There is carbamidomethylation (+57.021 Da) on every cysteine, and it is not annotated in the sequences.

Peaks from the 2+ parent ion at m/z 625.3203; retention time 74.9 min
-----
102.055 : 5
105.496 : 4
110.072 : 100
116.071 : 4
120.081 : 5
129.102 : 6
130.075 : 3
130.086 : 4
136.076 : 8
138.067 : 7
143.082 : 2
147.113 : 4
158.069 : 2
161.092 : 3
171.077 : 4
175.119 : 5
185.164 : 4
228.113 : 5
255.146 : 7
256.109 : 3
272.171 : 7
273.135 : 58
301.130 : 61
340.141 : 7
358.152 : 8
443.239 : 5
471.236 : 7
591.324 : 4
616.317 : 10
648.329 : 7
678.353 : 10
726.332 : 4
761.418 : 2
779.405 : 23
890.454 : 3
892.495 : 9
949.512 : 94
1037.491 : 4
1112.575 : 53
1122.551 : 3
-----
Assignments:
| m/z | ion |
|---|---|
| 175.119 | y1 +R |
| 272.171 | y2 +P |
| 591.324 | y5 +YGV |
| 678.353 | y6 +S |
| 779.405 | y7 +T |
| 892.495 | y8 +I |
| 949.512 | y9 +G |
| 1112.575 | y10 +Y |
| 301.130 | b2 +HY |
| 358.152 | b3 +G |
| 471.236 | b4 +I |
| 255.146 | y2-NH3 |
| 340.141 | b3-H2O |
| 273.135 | a2 |
| 443.239 | a4 |
| 616.317 | precursor-H2O++ |
| 110.072 | H immonium |
| 136.076 | Y immonium |
Best hit: HYGITSYGVPR (99%)
Mass error: +0.7 ppm; Matched intensity: 84%; Cleavages seen: 8 of 10; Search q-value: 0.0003; Protein's organism: Gallus gallus; Residues the ladder does not order: Y7-V9

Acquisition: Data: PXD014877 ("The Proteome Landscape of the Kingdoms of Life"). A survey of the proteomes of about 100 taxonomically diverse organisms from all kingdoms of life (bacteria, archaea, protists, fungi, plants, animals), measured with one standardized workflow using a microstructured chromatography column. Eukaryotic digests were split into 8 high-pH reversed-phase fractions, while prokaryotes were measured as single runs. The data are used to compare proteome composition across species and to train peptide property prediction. Sample conditions: organism: Gallus gallus; fraction: high-pH fraction 7. Enzyme: trypsin. Instrument: Q Exactive (fragmentation by HCD).